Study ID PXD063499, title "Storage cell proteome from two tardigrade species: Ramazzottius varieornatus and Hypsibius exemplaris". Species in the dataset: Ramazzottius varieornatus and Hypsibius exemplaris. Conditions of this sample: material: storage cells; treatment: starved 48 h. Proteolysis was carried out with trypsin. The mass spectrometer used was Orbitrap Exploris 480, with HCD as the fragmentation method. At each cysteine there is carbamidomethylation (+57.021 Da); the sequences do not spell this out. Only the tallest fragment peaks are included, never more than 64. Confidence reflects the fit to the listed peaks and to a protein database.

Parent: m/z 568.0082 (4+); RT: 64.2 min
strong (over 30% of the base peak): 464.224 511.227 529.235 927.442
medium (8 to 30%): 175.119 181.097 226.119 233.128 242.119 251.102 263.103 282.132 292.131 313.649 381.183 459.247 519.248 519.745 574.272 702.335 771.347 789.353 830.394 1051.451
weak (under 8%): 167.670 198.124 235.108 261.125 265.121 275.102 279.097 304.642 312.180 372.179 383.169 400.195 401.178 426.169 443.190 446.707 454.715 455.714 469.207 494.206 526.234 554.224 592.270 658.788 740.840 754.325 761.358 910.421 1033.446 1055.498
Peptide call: EDRQPYFDYQPQQDFHR (prob. 0.99)
Molecular formula: C101H137N29O32
Calculated mass: 2267.9984 Da
Precursor error: +2.3 ppm
Explained intensity: 85%
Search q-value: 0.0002
Protein match: Uncharacterized protein (RvY_01002-1, A0A1D1UES0)
Location: 126-142
Observed mass: 2268.004 Da
Residues whose order the peaks leave open: E1-R3, F7-D8
Fragment assignments: 927.44 = y7, 511.23 = b4-H2O, 529.24 = b4, 464.22 = y7^2, 702.34 = y5, 251.10 = int DY-CO, 519.75 = y8-NH3^2, 292.13 = int YQ, 313.65 = b5^2, 574.27 = y4, 789.35 = b6, 263.10 = int FD, 175.12 = y1, 771.35 = b6-H2O, 519.25 = y8-H2O^2, 459.25 = y3, 830.39 = y6, 1051.45 = b8, 233.13 = int PY-CO, 226.12 = int QP, 761.36 = a6, 304.64 = b5-H2O^2, 401.18 = b3, 279.10 = int DY, 455.71 = y7-NH3^2, 400.20 = int DRQ, 910.42 = y7-NH3, 426.17 = int YFD, 740.84 = y11^2, 261.13 = int PY, 1033.45 = b8-H2O, 383.17 = b3-H2O, 658.79 = y10-NH3^2, 526.23 = b8^2, 265.12 = b4^2, 235.11 = int FD-CO, 1055.50 = y8, 312.18 = y2, 469.21 = int PQQD, 554.22 = int FDYQ, 198.12 = int QP-CO